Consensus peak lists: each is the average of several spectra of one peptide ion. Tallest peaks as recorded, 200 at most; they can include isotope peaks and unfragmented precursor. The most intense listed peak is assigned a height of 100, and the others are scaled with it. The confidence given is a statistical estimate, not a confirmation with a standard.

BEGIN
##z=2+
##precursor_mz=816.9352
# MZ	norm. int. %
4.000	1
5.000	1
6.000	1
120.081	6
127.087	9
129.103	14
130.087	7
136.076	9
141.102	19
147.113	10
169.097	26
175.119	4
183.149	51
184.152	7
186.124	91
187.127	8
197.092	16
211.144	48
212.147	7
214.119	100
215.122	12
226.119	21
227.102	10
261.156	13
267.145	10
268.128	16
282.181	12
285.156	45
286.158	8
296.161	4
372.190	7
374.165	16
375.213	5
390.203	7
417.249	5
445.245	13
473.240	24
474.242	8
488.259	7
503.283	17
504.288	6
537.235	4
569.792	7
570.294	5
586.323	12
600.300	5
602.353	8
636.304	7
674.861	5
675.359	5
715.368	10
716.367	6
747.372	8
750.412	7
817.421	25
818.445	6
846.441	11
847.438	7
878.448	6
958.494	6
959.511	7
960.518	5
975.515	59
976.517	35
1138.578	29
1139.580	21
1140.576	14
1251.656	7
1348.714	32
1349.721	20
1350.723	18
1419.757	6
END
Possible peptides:
1) NVAPIYPEFVIENK: 99%
PTMs: none | Chemical formula: C77H117N17O22 | Theoretical neutral mass: 1631.8559 Da | Share of listed intensity explained: 89%
Fragment annotation: 120.08 immonium F, 129.10 y1-H2O, 130.09 y1-NH3, 136.08 immonium Y, 141.10 int AP-CO, 147.11 y1, 169.10 int AP, 183.15 int PI-CO, 184.15 int PI-CO 13C, 186.12 a2, 187.13 a2 13C, 197.09 b2-NH3, 211.14 int PI, 212.15 int PI 13C, 214.12 b2, 215.12 b2 13C, 227.10 int PE, 261.16 y2, 267.15 b3-H2O, 268.13 b3-NH3, 282.18 int API, 285.16 b3, 286.16 b3 13C, 372.19 y3-H2O, 374.17 int PEF, 390.20 y3, 445.25 int APIY, 473.24 int PEFV, 474.24 int PEFV 13C, 488.26 y8(2+), 503.28 y4, 504.29 y4 13C, 537.24 int YPEF, 569.79 y9(2+), 570.29 y9(2+) 13C, 586.32 int PEFVI, 600.30 int PIYPE, 602.35 y5, 674.86 y11(2+), 675.36 y11(2+) 13C, 715.37 int PEFVIE, 716.37 int PEFVIE 13C, 747.37 int PIYPEF, 958.49 y8-NH3, 959.51 y8-NH3 13C, 960.52 y8-NH3 13C2, 975.52 y8, 976.52 y8 13C, 1138.58 y9, 1139.58 y9 13C, 1140.58 y9 13C2, 1251.66 y10, 1348.71 y11, 1349.72 y11 13C, 1350.72 y11 13C2, 1419.76 y12

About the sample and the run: The sample was obtained from Escherichia coli. These are HCD spectra.